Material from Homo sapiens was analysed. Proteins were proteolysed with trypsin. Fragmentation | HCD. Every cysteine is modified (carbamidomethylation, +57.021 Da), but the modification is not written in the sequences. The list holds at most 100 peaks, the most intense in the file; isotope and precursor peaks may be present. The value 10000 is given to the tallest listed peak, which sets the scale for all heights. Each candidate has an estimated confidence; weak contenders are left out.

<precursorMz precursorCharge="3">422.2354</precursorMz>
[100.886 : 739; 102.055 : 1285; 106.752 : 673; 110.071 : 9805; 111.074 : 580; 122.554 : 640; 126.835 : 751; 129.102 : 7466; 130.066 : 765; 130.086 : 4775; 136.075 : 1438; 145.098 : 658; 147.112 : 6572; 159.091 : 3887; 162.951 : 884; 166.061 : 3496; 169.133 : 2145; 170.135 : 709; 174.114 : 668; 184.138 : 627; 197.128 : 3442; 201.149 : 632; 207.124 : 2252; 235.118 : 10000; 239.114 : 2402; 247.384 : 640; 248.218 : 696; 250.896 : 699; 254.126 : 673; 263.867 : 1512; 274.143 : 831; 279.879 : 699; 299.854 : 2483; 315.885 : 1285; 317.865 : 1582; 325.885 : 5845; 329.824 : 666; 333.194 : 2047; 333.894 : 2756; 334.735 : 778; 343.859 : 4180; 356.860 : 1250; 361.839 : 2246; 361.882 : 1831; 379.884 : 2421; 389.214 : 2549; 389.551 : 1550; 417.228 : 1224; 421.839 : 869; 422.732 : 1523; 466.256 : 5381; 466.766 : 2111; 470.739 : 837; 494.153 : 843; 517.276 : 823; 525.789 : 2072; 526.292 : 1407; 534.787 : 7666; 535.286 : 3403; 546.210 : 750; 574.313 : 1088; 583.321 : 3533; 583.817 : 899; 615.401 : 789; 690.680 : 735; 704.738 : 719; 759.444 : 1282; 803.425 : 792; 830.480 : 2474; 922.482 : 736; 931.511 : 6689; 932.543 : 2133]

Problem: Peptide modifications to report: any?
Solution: No, there is none to report.

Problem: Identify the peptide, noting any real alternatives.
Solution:
#1 VPHTAQRAAWK - 0.99

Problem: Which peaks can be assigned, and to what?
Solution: H immonium (110.07); H immonium M+1 (111.07); y1-18 (129.10); y1-17 (130.09); y1 (147.11); W immonium (159.09); a2 (169.13); a2 M+1 (170.14); b2 (197.13); int(PH-28) (207.12); int(PH) (235.12); int(HT) (239.11); y2 (333.19); y9^3+ (356.86); y10^3+ (389.21); y10^3+ M+1 (389.55); b4-18 (417.23); y8^2+ (466.26); b9^2+ (466.77); y9-18^2+ (525.79); y9-18^2+ M+1 (526.29); y9^2+ (534.79); y9^2+ M+1 (535.29); y10-18^2+ (574.31); y10^2+ (583.32); y8 (931.51)